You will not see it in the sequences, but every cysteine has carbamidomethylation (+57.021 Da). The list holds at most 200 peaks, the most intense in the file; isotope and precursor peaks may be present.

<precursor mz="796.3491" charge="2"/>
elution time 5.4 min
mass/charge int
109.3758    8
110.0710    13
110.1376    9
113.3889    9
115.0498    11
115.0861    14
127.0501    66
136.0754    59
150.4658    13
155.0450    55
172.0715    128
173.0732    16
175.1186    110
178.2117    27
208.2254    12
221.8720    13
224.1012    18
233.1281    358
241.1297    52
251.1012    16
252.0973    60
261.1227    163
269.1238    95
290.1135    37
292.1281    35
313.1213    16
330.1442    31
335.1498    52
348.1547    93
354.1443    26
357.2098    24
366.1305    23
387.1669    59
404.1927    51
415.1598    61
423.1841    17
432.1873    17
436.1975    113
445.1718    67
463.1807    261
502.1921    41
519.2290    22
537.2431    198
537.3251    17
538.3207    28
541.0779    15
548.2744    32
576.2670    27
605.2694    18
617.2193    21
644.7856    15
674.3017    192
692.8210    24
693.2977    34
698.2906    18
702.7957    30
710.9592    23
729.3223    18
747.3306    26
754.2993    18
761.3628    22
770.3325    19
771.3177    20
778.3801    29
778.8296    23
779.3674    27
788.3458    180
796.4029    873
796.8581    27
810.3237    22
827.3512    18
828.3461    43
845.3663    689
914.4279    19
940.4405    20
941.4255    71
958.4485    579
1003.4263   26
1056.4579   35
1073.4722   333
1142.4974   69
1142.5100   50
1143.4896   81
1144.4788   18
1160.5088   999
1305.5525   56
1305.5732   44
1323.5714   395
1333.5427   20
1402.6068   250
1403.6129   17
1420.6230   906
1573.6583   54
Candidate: GNPYSDLGNHTTCR
Match probability: 99%
Molecular formula: C64H98N22O24S | Theoretical neutral mass: 1590.6845 Da | Cleavages seen: 12 of 13 | Observed mass: 1590.684 Da | Order taken from the database: G1-N2
Peak labels: 175.1186 y1 +R; 335.1498 y2 +C; 436.1975 y3 +T; 537.2431 y4 +T; 674.3017 y5 +H; 788.3458 y6 +N; 845.3663 y7 +G; 423.1841 y7++; 958.4485 y8 +L; 1073.4722 y9 +D; 1160.5088 y10 +S; 1323.5714 y11 +Y; 1420.6230 y12 +P; 172.0715 b2 +GN; 269.1238 b3 +P; 432.1873 b4 +Y; 747.3306 b7 +SDL; 519.2290 y4-H2O; 770.3325 y6-H2O; 771.3177 y6-NH3; 827.3512 y7-H2O; 828.3461 y7-NH3; 940.4405 y8-H2O; 941.4255 y8-NH3; 1056.4579 y9-NH3; 1142.4974 y10-H2O; 1143.4896 y10-NH3; 1305.5525 y11-H2O; 1402.6068 y12-H2O; 155.0450 b2-NH3; 252.0973 b3-NH3; 415.1598 b4-NH3; 502.1921 b5-NH3; 617.2193 b6-NH3; 729.3223 b7-H2O; 241.1297 a3; 404.1927 a4; 233.1281 internal PY-CO; 251.1012 internal YS; 261.1227 internal PY; 330.1442 internal PYS-H2O; 348.1547 internal PYS; 366.1305 internal YSD; 463.1807 internal PYSD; 576.2670 internal PYSDL; 110.0710 immonium H; 136.0754 immonium Y; 173.0732 b2 isotope; 1403.6129 y12-H2O isotope

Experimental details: The proteins were cleaved with trypsin. The experiment used Orbitrap Fusion Lumos as its mass spectrometer.